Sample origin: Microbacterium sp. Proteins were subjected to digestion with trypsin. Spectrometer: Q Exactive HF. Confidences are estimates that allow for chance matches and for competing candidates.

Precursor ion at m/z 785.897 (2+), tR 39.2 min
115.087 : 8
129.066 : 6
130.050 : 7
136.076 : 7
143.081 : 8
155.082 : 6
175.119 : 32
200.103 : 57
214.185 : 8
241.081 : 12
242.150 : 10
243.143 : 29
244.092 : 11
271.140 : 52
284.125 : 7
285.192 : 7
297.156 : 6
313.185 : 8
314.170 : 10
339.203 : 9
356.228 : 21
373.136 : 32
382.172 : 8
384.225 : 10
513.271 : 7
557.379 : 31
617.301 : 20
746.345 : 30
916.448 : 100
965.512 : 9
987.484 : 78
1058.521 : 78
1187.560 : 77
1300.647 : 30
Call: AAGALEAAGLEEQNAR [0.99]
Chemical formula: C64H107N21O25
Calculated monoisotopic mass: 1569.7747 Da
Matched intensity: 81%
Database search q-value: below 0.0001
Precursor neutral mass: 1569.779 Da
Fragment matches:
115.087 : 8 a2
129.066 : 6 AG internal
130.050 : 7 unknown
136.076 : 7 unknown
143.081 : 8 b2
155.082 : 6 unknown
175.119 : 32 y1
200.103 : 57 b3
214.185 : 8 unknown
241.081 : 12 unknown
242.150 : 10 GAL internal
243.143 : 29 a4
244.092 : 11 unknown
271.140 : 52 b4
284.125 : 7 unknown
285.192 : 7 unknown
297.156 : 6 unknown
313.185 : 8 AGAL internal
314.170 : 10 ALE internal
339.203 : 9 unknown
356.228 : 21 a5
373.136 : 32 unknown
382.172 : 8 unknown
384.225 : 10 b5
513.271 : 7 b6
557.379 : 31 unknown
617.301 : 20 y5
746.345 : 30 y6
916.448 : 100 y8
965.512 : 9 unknown
987.484 : 78 y9
1058.521 : 78 y10
1187.560 : 77 y11
1300.647 : 30 y12